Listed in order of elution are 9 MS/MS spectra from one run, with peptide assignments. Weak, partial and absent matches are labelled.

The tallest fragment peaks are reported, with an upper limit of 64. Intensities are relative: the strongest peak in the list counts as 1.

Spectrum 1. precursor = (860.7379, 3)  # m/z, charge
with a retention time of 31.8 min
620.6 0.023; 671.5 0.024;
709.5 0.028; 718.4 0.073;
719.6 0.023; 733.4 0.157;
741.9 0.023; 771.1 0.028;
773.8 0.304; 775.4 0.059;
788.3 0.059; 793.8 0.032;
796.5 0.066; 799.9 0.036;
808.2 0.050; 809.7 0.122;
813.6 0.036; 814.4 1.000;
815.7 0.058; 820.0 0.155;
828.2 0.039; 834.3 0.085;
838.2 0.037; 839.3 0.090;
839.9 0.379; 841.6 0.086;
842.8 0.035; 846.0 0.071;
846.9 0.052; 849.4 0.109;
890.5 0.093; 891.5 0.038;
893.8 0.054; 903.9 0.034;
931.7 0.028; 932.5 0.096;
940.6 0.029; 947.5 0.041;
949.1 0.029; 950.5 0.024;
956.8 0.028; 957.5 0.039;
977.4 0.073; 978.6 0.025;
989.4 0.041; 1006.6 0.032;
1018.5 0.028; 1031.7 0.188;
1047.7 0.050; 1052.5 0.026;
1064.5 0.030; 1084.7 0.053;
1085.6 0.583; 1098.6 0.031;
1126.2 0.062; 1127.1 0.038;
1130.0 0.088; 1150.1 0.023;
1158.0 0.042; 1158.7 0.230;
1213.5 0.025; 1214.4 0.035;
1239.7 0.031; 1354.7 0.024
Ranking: {"HQGVM(ox)VGM(cam)GQKDSYVGDEAQSKR": "50%", "(cam)-HQGVM(ox)VGMGQKDSYVGDEAQSKR": "10%", "HQGVM(ox)VGMGQK(cam)DSYVGDEAQSKR": "5%"}
Peak labels (first sequence): 718.4 [y6] | 719.6 [y6+i] | 733.4 [y13-NH3^2 or y13-H2O^2] | 741.9 [y13^2] | 834.3 [y15^2] | 846.0 [b15^2] | 890.5 [y8] | 891.5 [y8+i] | 989.4 [y9] | 1006.6 [y18^2] | 1098.6 [b10] | 1130.0 [y20^2] | 1239.7 [y11] | 1354.7 [y12]

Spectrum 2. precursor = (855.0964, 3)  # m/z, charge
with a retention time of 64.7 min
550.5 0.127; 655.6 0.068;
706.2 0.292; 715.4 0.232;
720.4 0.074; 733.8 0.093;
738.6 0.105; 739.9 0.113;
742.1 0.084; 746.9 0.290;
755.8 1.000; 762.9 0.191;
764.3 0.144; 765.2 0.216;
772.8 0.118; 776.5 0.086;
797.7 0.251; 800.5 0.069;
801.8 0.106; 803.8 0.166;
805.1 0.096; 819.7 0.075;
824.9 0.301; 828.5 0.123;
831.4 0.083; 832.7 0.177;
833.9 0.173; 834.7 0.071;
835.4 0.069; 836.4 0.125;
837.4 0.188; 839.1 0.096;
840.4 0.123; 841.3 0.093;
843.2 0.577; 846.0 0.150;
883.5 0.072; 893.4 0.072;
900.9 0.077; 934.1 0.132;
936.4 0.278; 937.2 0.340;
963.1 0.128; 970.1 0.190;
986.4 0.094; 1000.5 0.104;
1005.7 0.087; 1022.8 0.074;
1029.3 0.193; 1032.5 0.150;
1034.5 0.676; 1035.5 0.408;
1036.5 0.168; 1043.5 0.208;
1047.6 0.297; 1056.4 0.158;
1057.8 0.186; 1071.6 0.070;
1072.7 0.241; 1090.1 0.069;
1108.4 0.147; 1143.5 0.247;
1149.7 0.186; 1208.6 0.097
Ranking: {"SFDVN(deam)KPGC(cam)EVDDLKGGVAGGSILK": "40%", "SFDVNKPGC(cam)EVDDLKGGVAGGSILK isolated at M+1": "15%"}
Peak labels (first sequence): 550.5 [y12^2] | 936.4 [y19^2] | 1000.5 [y20^2]

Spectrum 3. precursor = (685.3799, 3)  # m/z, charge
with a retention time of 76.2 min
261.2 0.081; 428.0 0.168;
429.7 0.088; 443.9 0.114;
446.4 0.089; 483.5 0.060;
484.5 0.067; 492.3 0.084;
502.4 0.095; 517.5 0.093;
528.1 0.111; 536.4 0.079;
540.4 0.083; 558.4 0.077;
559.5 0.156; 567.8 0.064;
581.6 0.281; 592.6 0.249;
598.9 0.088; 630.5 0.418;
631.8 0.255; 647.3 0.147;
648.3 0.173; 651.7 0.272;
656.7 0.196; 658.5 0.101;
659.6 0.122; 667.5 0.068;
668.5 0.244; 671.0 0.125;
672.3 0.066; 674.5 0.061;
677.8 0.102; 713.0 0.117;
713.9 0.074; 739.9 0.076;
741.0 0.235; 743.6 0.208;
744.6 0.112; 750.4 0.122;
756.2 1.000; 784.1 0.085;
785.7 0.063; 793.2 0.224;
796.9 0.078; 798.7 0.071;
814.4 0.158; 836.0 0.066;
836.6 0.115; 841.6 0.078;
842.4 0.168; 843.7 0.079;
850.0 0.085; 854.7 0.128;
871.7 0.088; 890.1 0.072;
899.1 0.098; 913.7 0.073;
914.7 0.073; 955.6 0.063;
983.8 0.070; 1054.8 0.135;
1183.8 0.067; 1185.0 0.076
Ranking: {"DLQLRLDEAEQLALK(cam)GGK": "70%"}
Peak labels: 261.2 [y3] | 428.0 [b7^2] | 446.4 [y4] | 536.4 [y10^2] | 559.5 [y5] | 598.9 [b15^3] | 630.5 [y6] | 647.3 [y17^3 or b11-H2O^2] | 656.7 [b11^2] | 658.5 [y12^2] | 713.0 [b12^2] | 743.6 [y7] | 744.6 [y7+i] | 784.1 [y14-H2O^2] | 793.2 [y14^2] | 836.6 [b7-H2O] | 850.0 [y15^2] | 854.7 [b7 or y8-NH3] | 871.7 [y8] | 913.7 [y16^2] | 955.6 [a8]

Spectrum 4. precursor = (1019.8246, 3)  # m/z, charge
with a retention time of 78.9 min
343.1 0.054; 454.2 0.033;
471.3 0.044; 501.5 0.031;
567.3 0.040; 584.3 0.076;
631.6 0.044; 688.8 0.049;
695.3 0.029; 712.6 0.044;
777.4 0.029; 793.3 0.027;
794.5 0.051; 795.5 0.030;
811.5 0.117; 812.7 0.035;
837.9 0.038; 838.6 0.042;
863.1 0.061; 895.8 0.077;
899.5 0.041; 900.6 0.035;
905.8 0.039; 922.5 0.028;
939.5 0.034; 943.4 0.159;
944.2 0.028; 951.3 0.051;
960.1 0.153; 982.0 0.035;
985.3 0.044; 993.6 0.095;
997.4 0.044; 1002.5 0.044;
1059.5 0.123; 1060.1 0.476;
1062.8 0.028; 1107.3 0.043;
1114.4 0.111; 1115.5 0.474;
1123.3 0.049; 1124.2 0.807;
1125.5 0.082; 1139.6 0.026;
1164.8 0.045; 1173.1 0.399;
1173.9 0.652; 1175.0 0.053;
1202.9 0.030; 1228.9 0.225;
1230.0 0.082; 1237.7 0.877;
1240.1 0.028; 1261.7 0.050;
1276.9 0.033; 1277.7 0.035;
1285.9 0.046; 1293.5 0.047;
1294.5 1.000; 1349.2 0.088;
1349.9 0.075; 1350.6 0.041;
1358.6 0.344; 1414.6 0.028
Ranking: {"NDLQLQVQAEQDN(deam)LADAEERC(cam)DQLIK": "50%", "NDLQLQVQAEQ(deam)DNLADAEERC(cam)DQLIK": "25%", "NDLQLQVQAEQDNLADAEERC(cam)DQLIK isolated at M+1": "5%", "NDLQLQVQAEQDNLADAEERC(cam)DQ(deam)LIK": "5%"}
Peak labels (first sequence): 343.1 [b3] | 454.2 [b4-NH3] | 471.3 [b4] | 501.5 [y4] | 567.3 [b5-NH3] | 584.3 [b5] | 793.3 [b7-H2O] | 811.5 [b7] | 812.7 [b7+i] | 838.6 [y14^2] | 922.5 [b8-NH3] | 939.5 [b8] | 943.4 [y24^3] | 960.1 [y16^2] | 993.6 [b9-NH3] | 1060.1 [y18^2] | 1124.2 [y19^2] | 1139.6 [b10] | 1173.9 [y20^2] | 1228.9 [y21-H2O^2 or y21-NH3^2] | 1237.7 [y21^2] | 1261.7 [y10] | 1294.5 [y22^2] | 1349.2 [y23-H2O^2] | 1358.6 [y23^2] | 1414.6 [y24^2]

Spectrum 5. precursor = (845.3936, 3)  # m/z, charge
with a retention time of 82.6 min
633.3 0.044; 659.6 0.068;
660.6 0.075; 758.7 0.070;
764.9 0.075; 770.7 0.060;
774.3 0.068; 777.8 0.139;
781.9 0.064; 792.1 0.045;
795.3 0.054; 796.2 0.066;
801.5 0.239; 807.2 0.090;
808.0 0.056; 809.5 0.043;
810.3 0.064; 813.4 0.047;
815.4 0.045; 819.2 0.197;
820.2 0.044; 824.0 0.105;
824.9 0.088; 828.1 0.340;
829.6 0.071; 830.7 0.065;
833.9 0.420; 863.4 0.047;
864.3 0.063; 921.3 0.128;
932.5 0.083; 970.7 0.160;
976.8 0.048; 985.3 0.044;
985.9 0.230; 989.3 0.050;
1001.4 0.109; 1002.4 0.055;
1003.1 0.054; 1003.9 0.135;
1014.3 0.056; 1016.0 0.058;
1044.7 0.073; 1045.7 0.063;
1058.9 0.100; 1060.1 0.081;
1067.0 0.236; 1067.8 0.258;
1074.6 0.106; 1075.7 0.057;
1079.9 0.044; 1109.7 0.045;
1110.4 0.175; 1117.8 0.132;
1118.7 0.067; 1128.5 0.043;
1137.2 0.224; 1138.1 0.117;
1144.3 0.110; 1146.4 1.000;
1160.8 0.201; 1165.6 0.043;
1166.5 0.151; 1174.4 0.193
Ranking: {"DQGTYEDYLEGLRVFDKEGN(deam)GK": "90%"}
Peak labels: 633.3 [y6] | 777.8 [b20^3] | 781.9 [y14^2] | 807.2 [y21^3] | 921.3 [y16^2] | 985.9 [y17^2] | 1067.0 [y18^2] | 1117.8 [y19^2] | 1137.2 [y20-H2O^2] | 1146.4 [y20^2] | 1166.5 [b20^2]

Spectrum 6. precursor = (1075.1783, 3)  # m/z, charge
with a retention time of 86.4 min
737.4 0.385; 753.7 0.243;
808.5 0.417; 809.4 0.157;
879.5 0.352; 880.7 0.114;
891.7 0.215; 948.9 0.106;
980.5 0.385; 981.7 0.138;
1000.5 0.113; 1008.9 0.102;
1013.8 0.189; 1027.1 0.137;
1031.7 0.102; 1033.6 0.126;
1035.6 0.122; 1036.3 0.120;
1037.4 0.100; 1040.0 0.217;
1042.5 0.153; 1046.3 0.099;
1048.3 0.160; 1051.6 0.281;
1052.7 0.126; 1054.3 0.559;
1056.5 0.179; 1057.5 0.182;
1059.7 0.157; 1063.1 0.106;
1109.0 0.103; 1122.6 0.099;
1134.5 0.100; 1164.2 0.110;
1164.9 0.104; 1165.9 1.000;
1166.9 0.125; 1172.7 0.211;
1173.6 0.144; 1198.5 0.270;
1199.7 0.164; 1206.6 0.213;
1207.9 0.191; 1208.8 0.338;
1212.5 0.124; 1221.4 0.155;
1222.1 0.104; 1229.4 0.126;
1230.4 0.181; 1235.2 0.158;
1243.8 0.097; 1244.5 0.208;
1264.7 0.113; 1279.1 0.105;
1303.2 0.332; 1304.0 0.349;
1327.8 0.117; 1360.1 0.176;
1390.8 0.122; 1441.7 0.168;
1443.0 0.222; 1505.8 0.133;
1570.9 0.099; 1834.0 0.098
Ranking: {"DIK(cm)EKLC(cam)YVALDFENEM(ox)ATAASSSSLEK": "20%", "DIKEK(cm)LC(cam)YVALDFENEM(ox)ATAASSSSLEK": "20%"}
Peak labels (first sequence): 737.4 [y7] | 808.5 [y8] | 809.4 [y8+i] | 879.5 [y9] | 948.9 [b15^2] | 980.5 [y10] | 1008.9 [y19^2] | 1013.8 [b16^2] | 1033.6 [y11-H2O] | 1051.6 [y11] | 1052.7 [y11+i] | 1122.6 [b18^2] | 1164.2 [b19-H2O^2] | 1198.5 [y12] | 1208.8 [b20^2] | 1235.2 [b21-H2O^2] | 1441.7 [y14] | 1570.9 [y15]

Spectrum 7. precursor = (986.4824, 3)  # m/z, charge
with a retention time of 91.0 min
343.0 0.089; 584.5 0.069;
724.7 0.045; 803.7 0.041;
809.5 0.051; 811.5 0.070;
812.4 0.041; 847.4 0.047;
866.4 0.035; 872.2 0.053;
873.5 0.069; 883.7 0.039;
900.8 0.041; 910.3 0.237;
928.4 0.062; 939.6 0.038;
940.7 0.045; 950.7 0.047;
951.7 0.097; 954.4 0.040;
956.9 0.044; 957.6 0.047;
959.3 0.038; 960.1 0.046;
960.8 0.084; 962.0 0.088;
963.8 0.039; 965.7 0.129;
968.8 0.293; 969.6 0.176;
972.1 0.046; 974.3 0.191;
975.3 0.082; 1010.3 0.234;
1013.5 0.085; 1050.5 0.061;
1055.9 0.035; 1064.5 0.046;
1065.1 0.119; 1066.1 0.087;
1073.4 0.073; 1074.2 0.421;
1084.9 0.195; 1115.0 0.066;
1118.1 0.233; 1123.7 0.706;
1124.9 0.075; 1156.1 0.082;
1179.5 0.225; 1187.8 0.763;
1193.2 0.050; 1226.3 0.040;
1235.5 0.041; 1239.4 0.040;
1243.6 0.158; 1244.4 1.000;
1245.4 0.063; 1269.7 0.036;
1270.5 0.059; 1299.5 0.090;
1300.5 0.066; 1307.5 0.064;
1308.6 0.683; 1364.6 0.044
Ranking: {"NDLQLQVQAEAEGLADAEERC(cam)DQ(deam)LIK": "25%"}
Peak labels: 343.0 [b3] | 584.5 [b5] | 811.5 [b7] | 812.4 [b7+i] | 910.3 [y24^3 or y16^2] | 965.7 [y17-H2O^2] | 974.3 [y17^2] | 1010.3 [y18^2] | 1013.5 [b19^2] | 1065.1 [y19-H2O^2] | 1074.2 [y19^2] | 1123.7 [y20^2] | 1187.8 [y21^2] | 1244.4 [y22^2] | 1299.5 [y23-H2O^2 or y23-NH3^2] | 1308.6 [y23^2] | 1364.6 [y24^2]

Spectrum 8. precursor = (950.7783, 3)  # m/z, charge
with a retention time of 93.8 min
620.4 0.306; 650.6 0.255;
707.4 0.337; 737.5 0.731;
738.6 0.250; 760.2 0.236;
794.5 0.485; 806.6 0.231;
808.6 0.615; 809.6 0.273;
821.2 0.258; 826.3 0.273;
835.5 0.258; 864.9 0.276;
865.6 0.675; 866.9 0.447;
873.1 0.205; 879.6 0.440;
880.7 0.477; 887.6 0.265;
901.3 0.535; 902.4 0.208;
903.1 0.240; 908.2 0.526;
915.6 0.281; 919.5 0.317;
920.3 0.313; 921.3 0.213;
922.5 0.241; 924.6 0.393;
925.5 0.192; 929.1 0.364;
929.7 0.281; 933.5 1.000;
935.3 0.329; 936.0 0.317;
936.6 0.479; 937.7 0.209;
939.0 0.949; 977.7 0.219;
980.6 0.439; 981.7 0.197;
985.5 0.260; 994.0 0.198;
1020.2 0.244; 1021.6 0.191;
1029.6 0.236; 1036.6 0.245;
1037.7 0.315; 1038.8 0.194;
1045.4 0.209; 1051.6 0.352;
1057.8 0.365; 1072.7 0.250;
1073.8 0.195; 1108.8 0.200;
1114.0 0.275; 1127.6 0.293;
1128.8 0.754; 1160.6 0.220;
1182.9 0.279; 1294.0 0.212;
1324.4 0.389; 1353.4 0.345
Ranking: {"EKLC(cam)YVALDFE(cam)NEMATAASSSSLEK": "20%", "EKLC(cam)YVALDFENE(cam)MATAASSSSLEK": "20%", "EKLC(cam)YVALDFENEM(cam)ATAASSSSLEK": "10%", "EKLC(cam)YVALD(cam)FENEMATAASSSSLEK": "10%"}
Peak labels (first sequence): 620.4 [b10^2] | 650.6 [y6] | 737.5 [y7] | 738.6 [y7+i] | 806.6 [y15^2] | 808.6 [y8] | 809.6 [y8+i] | 879.6 [y9] | 908.2 [y24^3] | 936.0 [b15^2] | 977.7 [b8 or b16-H2O^2] | 980.6 [y10] | 981.7 [y10+i] | 994.0 [y18^2] | 1029.6 [y19^2] | 1051.6 [y11] | 1057.8 [b18^2] | 1160.6 [y21^2]

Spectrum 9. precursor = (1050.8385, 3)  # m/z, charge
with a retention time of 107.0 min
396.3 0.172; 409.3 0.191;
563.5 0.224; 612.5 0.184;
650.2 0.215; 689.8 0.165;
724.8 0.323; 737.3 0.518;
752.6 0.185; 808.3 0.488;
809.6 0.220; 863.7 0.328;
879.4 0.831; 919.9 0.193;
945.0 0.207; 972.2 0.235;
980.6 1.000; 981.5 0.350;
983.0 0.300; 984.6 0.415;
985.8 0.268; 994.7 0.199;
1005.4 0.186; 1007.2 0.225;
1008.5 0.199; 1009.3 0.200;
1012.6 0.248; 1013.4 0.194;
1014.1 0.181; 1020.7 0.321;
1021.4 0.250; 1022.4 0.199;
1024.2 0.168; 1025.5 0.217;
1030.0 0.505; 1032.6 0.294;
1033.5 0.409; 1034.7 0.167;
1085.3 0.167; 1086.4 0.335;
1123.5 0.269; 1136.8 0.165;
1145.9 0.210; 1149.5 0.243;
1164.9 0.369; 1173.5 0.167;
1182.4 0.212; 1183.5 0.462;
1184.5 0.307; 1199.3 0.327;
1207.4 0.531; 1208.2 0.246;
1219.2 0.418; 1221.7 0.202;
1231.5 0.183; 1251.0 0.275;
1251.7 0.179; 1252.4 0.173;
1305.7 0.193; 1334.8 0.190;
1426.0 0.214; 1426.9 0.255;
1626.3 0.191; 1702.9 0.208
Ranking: {"DIKEKLC(cam)YVALDFENEMATAASSSSLEK isolated at M+1": "85%"}
Peak labels: 563.5 [y5] | 650.2 [y6] | 724.8 [b12^2] | 737.3 [y7] | 808.3 [y8] | 879.4 [y9] | 919.9 [b15^2] | 980.6 [y10] | 981.5 [y10+i] | 984.6 [b16^2] | 1032.6 [b8-H2O] | 1033.5 [b8-NH3 or y11-H2O] | 1085.3 [b18^2] | 1149.5 [b9] | 1182.4 [y12] | 1207.4 [b21^2] | 1251.0 [b22^2] | 1305.7 [a11]

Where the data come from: The sample originates from Mus musculus. The enzyme used for digestion was trypsin. Instrument: LTQ Orbitrap Elite (fragmentation by CID). Fragments were measured at unit resolution, so match them within 0.5 m/z.